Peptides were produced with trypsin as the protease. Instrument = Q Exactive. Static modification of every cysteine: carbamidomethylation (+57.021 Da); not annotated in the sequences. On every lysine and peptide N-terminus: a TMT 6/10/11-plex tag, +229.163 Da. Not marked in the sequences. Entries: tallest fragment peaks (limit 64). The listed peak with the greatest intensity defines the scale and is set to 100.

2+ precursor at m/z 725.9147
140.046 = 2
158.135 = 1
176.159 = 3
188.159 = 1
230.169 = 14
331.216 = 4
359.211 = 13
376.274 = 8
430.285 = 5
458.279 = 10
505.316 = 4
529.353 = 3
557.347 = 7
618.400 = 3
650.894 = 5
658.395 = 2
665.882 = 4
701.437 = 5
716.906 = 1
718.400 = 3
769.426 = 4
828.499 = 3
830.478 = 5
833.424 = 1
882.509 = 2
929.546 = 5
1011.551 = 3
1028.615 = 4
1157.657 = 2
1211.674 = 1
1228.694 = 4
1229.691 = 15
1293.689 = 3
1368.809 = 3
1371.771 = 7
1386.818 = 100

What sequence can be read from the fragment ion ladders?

The precursor m/z of 725.9147 at charge 2+ translates to a neutral mass of 1449.815 Da.

The y series is read from the C-terminus and starts from water plus a proton (19.018):
y1 376.274: +357.256 = K(+229.16)
y2 505.316: +129.042 = E
y3 618.400: +113.084 = L/I
MH+ - last y ion: 832.42 = a stretch of undetermined residues

We read the b series from the N-terminus, starting from a proton (1.007):
b1 359.211: +358.204 = E with the terminal +229.16
b2 458.279: +99.068 = V
b3 557.347: +99.068 = V
b5 833.424: +276.077 = a gap, perhaps E + M(+15.99)
From the final b ion to the full peptide (MH+, water subtracted): 599.39 = a stretch of undetermined residues

From these steps alone: EVV<gap 276.077>LEK. Leu and Ile weigh the same, so both are written L.

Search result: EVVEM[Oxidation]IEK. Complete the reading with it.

276.077: EM[Oxidation], 276.078 by calculation
The whole peptide comes to 1449.815 Da, against 1449.815 measured.

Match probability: 99%
Peak labels:
tag ion	230.169
a1	331.216
b1	359.211
y1	376.274
a2	430.285
b2	458.279
y2	505.316
a3	529.353
b3	557.347
y3	618.400
y4-64	701.437
precursor-18(2+)	716.906
b5-64	769.426
y5-64	830.478
b5	833.424
b6-64	882.509
y6-64	929.546
b7-64	1011.551
y7-64	1028.615